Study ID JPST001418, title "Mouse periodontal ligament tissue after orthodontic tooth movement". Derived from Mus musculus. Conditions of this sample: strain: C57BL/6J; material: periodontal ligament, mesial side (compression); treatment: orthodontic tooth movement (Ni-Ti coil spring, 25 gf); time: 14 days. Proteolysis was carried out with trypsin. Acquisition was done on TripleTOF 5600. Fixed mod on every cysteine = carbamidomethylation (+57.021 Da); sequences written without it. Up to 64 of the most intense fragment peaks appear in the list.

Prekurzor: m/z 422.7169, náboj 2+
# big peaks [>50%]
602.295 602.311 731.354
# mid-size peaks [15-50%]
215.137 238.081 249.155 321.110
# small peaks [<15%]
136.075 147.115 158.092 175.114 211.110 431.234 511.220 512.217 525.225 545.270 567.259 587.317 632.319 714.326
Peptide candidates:
* IEGNQGAR (almost certain)
Precursor error: -0.7 ppm | Share of listed intensity explained: 51% | Bond coverage: 4 of 7 | Order not fixed by the main ion series: Q5-R8
Peaks accounted for:
y1-NH3: 158.092
a2: 215.137
y4: 431.234
b5-NH3: 525.225
y5: 545.270
y6: 602.295
y7-NH3: 714.326
y7: 731.354